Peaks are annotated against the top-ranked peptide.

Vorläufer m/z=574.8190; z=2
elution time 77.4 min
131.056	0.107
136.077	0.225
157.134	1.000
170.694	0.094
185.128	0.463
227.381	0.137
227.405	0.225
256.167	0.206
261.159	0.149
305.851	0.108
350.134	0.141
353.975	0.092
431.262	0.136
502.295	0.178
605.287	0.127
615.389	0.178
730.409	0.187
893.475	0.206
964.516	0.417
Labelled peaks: 157.134 [a2]; 185.128 [b2]; 964.516 [y9]; 136.077 [imm Y]; 893.475 [y8]; 256.167 [b3]; 730.409 [y7]; 502.295 [y5]; 615.389 [y6]; 261.159 [y2]; 350.134 [internal AYD]; 431.262 [y4]
Best hit: AIAYDIAAVNK (firm, 99%)
Theoretical neutral mass: 1147.6237 Da | Error: -0.2 ppm | Bond coverage: 7 of 10 | Species: Streptococcus pneumoniae

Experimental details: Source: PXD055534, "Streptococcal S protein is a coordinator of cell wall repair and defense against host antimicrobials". Sample origin: Streptococcus pneumoniae D39. Enzyme: trypsin. Instrument = Orbitrap Exploris 480.